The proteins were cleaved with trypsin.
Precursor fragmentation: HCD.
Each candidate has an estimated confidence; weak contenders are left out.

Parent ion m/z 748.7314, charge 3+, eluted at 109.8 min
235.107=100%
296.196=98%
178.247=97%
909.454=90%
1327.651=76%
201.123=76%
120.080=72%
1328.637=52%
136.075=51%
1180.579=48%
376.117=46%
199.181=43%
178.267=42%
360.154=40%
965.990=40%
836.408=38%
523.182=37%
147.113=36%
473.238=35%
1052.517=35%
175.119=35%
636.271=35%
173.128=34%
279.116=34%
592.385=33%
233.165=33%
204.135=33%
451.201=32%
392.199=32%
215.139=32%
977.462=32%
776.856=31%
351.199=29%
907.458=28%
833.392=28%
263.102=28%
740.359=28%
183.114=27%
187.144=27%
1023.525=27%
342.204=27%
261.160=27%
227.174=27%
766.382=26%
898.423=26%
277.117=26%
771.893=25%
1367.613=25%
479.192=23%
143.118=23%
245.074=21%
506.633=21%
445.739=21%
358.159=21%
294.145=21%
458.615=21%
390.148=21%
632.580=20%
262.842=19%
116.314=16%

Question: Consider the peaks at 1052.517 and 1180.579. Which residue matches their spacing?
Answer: Subtraction gives 128.062, which matches the residue mass of glutamine (Q) (128.059).

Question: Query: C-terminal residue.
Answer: Lysine [K].

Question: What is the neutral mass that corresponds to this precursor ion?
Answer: Result 2243.172 Da; calc: (m/z − 1.00728) × 3.

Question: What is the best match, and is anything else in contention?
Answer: VTIIFETIFQDETDKIFGK
Confidence: 0.99

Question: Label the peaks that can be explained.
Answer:
296.196	b3-H2O
909.454	y15^2
1327.651	y11
201.123	b2
120.080	imm F
1180.579	y10
965.990	y16^2
147.113	y1
1052.517	y9
173.128	a2
592.385	y5
204.135	y2
351.199	y3
183.114	b2-H2O

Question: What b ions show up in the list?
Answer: b2.

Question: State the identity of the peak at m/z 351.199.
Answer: At m/z 351.199: y3, corresponding to the last 3 residues (FGK), charge 1+.

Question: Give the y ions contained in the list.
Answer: y1, y2, y3, y5, y9, y10, y11, y15 and y16.

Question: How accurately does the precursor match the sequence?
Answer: Against the calculated m/z of 748.7315, the error is -0.1 ppm.